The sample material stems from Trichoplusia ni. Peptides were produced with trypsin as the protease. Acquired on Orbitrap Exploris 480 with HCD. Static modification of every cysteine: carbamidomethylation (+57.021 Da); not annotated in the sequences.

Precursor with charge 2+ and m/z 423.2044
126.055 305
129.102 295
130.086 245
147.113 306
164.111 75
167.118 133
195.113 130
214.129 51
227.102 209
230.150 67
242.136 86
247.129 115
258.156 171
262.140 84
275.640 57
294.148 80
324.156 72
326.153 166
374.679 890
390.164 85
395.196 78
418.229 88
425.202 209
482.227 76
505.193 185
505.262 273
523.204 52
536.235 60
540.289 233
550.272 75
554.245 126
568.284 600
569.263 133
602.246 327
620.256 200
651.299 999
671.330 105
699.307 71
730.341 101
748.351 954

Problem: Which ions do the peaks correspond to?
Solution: y1 +K at 147.113, y2 +D at 262.140, y3 +Y at 425.202, y4 +E at 554.245, y5 +P at 651.299, y5²⁺ at 326.153, y6 +P at 748.351, y6²⁺ at 374.679, b2 +PP at 195.113, y1-H2O at 129.102, y1-NH3 at 130.086, y4-H2O at 536.235, y6-H2O at 730.341, a2 at 167.118, PE internal at 227.102, PPE internal at 324.156, PEY internal at 390.164, PEYD internal at 505.193, PPEYD internal at 602.246

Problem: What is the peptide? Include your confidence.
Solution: PPPEYDK
ID confidence: 99%